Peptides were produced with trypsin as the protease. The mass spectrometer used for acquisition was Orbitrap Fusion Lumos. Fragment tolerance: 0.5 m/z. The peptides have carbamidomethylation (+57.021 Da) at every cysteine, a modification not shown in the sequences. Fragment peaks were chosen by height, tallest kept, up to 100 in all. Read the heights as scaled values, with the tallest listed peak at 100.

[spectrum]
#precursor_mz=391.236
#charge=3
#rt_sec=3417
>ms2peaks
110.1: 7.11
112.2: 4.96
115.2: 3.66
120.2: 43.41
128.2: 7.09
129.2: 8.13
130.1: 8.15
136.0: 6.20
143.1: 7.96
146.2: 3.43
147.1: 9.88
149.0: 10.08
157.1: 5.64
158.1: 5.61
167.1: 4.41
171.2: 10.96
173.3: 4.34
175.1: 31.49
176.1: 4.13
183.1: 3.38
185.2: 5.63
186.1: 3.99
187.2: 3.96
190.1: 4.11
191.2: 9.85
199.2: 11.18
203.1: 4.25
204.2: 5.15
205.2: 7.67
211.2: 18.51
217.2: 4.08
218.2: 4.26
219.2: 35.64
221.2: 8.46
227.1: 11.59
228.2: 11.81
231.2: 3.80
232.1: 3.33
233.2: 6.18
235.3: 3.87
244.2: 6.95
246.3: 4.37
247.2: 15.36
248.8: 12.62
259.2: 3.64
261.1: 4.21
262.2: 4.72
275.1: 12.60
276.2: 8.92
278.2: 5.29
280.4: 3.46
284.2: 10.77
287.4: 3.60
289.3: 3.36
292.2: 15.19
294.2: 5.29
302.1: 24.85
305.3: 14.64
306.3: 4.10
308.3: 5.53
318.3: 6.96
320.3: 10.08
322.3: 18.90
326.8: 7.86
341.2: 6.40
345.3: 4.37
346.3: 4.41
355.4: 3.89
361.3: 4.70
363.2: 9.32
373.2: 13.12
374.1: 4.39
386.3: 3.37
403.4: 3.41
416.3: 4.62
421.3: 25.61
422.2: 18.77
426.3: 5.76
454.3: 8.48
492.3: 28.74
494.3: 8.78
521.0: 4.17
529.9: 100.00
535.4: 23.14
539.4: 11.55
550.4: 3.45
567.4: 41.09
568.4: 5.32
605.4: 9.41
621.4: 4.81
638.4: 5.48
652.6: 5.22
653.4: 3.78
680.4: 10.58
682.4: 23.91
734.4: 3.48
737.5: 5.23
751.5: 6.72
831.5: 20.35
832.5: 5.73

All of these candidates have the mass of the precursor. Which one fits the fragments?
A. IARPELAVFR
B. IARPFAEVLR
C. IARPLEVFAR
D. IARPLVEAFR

The answer is A.

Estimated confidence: near certain, 99%
Identified fragments:
- F immonium, 120.2
- b2-H2O, 167.1
- b3^2, 171.2
- y1, 175.1
- b2, 185.2
- b5-H2O^2, 275.1
- b5^2, 284.2
- y2, 322.3
- b3, 341.2
- y3, 421.3
- y4, 492.3
- y8^2, 494.3
- y9^2, 529.9
- b5, 567.4
- b5+i, 568.4
- y5, 605.4
- b6, 680.4
- b7, 751.5
- y7, 831.5